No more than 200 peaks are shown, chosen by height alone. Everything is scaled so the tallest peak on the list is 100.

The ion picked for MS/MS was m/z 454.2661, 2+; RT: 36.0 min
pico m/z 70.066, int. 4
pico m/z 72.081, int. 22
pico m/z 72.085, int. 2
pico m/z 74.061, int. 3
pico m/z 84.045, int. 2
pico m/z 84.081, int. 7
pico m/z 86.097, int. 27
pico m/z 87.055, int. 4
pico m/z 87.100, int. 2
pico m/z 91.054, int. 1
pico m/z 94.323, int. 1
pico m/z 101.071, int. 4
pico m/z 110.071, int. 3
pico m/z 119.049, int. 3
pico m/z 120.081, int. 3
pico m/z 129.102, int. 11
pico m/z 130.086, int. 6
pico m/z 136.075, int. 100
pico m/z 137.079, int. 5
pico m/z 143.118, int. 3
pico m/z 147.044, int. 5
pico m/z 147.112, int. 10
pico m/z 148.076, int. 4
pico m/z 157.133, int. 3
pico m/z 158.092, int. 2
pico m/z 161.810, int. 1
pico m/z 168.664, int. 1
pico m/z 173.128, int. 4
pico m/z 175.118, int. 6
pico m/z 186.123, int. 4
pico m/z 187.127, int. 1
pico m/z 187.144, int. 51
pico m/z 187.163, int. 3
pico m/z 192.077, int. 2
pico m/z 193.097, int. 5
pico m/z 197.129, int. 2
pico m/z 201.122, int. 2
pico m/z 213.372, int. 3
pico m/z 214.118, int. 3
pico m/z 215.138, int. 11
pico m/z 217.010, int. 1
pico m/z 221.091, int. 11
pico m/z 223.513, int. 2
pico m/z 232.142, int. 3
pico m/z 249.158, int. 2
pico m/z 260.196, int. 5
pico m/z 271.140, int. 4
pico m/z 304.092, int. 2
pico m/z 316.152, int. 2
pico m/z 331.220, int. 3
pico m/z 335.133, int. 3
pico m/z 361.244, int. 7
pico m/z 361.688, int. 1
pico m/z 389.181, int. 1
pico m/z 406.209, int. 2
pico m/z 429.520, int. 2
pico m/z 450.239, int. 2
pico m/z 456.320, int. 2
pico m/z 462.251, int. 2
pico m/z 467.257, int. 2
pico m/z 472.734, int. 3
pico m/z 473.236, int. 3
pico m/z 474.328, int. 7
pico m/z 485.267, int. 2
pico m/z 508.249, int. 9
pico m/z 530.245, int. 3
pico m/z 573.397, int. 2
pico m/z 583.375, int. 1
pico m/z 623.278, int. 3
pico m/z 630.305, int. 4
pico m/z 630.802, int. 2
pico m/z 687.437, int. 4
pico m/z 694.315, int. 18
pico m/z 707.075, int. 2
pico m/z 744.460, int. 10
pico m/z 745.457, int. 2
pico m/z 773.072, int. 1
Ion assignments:
y1+: 147.112
y2+: 260.196
y3+: 361.244
y4+: 474.328
y5+: 573.397
y6+: 687.437
y7+: 744.460
b2+: 221.091
b3+: 335.133
y1-H2O+: 129.102
y1-NH3+: 130.086
y4-H2O+: 456.320
a2+: 193.097
int. NV-CO: 186.123
int. LT-CO: 187.144
int. LT-H2O: 197.129
int. NV: 214.118
int. LT: 215.138
int. GNV: 271.140
imm V: 72.081
imm T: 74.061
imm K-NH3: 84.081
imm L/I: 86.097
imm N: 87.055
imm Y: 136.075
imm L/I isotope: 87.100
imm Y isotope: 137.079
int. NV-CO isotope: 187.127
y7+ isotope: 745.457
Interpretation: YGNVLTIK - fairly high or YGNVLTLK - very low
Formula: C42H70N10O12 | Monoisotopic mass: 906.5175 Da | Precursor mass error: +0.2 ppm | Share of listed intensity explained: 70% | Cleavages seen: 7 of 7 | Precursor neutral mass: 906.518 Da | Residues whose order the peaks leave open: none

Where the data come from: Origin (species): Maribacter sp. MAR_2009_72. Sample details: strain: MAR_2009_72 (DSM 29384); material: cells; medium: HaHa_100V with 0.3 g/L casamino acids; treatment: galactose; dose: 2 g/L; time: harvest at OD600 0.25. For digestion, trypsin was used. The mass spectrometer used was Q Exactive HF, with HCD as the fragmentation method.